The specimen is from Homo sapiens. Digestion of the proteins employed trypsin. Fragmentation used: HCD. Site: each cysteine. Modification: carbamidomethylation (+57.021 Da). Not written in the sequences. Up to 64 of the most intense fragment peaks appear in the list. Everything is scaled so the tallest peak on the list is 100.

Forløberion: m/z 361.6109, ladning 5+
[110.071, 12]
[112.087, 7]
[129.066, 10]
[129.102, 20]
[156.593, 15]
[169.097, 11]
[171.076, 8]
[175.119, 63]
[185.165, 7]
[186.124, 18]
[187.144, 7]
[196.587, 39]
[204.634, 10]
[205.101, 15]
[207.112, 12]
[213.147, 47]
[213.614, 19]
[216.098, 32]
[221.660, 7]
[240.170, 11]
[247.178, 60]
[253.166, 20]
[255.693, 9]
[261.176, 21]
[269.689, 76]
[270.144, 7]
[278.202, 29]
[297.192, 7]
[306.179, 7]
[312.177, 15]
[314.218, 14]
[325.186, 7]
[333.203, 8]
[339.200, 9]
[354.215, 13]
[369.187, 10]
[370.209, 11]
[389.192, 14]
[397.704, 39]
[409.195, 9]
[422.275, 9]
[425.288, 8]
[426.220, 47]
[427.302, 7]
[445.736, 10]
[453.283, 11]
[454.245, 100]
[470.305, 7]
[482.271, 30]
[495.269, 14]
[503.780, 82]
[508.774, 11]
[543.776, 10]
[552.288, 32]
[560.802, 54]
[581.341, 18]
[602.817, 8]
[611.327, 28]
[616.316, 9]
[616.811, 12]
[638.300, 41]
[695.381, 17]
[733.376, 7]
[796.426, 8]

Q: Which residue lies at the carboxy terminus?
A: R, arginine.

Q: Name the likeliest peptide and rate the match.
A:
  KKNVLTNVLRPDNHR | confident, 99%

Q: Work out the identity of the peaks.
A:
y_1 +R: 175.12
y_2 +H: 312.18
y_2^2: 156.59
y_3 +N: 426.22
y_3^2: 213.61
y_5 +PD: 638.30
y_6^2 +R: 397.70
y_7^2 +L: 454.25
y_8^2 +V: 503.78
y_9^2 +N: 560.80
y_10^2 +T: 611.33
b_2^2 +KK: 129.10
b_3^2 +N: 186.12
b_4 +V: 470.31
y_3-NH3: 409.20
y_3-NH3^2: 205.10
y_6-NH3^2: 389.19
y_7-NH3^2: 445.74
y_8-NH3^2: 495.27
y_9-NH3^2: 552.29
y_10-NH3^2: 602.82
b_2-NH3: 240.17
b_3-NH3: 354.22
b_4-NH3: 453.28
internal-TN: 216.10
internal-RPD: 369.19
internal-LRPD: 482.27
imm(H): 110.07
imm(R-NH3): 112.09

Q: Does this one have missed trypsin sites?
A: 2 missed, following K1 and K2.